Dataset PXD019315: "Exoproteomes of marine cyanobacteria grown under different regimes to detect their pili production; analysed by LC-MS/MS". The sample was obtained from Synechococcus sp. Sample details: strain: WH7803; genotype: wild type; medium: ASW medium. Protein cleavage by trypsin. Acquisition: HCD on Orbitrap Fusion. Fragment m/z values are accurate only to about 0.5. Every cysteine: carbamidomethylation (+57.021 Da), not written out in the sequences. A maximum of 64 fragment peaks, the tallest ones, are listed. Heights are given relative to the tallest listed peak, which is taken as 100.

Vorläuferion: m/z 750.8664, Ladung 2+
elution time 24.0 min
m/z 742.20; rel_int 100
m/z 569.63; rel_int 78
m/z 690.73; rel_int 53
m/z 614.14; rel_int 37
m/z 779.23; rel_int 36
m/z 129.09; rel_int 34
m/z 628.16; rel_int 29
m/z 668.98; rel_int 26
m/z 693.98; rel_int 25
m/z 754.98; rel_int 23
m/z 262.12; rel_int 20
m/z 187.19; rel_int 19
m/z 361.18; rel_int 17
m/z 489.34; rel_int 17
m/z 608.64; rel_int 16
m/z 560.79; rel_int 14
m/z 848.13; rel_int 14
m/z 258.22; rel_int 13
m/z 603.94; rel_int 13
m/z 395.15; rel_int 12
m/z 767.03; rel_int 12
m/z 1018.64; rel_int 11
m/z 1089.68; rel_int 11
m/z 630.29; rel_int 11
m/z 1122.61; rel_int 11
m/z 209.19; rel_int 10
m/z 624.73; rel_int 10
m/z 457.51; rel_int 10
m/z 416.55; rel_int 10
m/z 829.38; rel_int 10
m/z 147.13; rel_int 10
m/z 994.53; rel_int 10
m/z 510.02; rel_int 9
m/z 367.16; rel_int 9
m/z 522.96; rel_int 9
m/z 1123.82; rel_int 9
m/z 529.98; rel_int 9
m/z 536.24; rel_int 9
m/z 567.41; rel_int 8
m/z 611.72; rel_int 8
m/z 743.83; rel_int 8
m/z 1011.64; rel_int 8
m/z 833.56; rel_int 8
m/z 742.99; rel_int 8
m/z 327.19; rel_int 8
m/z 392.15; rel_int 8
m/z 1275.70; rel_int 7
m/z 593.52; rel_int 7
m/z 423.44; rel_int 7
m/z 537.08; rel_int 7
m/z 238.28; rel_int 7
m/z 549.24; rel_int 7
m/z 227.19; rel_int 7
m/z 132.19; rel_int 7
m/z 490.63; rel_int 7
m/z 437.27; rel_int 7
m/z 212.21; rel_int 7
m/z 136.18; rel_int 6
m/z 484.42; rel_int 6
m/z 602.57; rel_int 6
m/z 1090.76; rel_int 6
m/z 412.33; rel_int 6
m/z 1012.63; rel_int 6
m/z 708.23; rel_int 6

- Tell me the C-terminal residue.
  K, lysine.

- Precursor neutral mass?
  It comes to 1499.718 Da, via (m/z − 1.00728) × 2.

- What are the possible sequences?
  QPGEAGENQTKVDK
Conf.: very strong

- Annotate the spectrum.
  129.09 → y_1-H2O
147.13 → y_1
209.19 → b_2-NH3
262.12 → y_2
361.18 → y_3
395.15 → b_4-NH3
412.33 → b_4
489.34 → y_4
510.02 → y_9++
742.20 → p-H2O++
994.53 → b_10-H2O
1018.64 → y_9
1089.68 → y_10
1090.76 → y_10 isotope
1122.61 → b_11-H2O
1275.70 → y_12